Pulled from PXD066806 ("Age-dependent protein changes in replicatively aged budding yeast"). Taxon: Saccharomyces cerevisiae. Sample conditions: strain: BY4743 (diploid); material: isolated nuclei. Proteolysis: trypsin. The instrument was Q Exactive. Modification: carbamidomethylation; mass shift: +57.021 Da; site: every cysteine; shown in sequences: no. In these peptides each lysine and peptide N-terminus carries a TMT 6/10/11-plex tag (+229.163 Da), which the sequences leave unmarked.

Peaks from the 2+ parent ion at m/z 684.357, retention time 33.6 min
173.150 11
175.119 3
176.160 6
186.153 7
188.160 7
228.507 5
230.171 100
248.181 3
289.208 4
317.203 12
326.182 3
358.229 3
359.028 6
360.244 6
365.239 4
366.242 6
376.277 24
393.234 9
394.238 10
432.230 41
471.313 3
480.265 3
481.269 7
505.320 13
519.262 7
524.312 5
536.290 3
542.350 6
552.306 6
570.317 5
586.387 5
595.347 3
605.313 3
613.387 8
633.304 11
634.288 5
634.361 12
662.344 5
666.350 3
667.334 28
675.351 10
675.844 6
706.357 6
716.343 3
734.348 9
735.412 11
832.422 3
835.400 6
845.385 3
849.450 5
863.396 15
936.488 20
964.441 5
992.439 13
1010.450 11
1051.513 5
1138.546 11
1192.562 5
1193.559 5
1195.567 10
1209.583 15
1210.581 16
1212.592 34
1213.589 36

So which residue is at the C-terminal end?
Lysine (K)

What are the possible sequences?
SDSNTEEK
How sure: 99%

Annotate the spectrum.
- 376.277: y1
- 505.320: y2
- 634.361: y3
- 735.412: y4
- 849.450: y5
- 936.488: y6
- 1051.513: y7
- 317.203: b1
- 432.230: b2
- 519.262: b3
- 633.304: b4
- 734.348: b5
- 863.396: b6
- 992.439: b7
- 832.422: y5-NH3
- 716.343: b5-H2O
- 845.385: b6-H2O
- 289.208: a1
- 605.313: a4
- 706.357: a5
- 835.400: a6
- 964.441: a7
- 675.351: parent-H2O²⁺
- 675.844: parent-NH3²⁺
- 230.171: tag ion

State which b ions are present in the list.
b1, b2, b3, b4, b5, b6 and b7.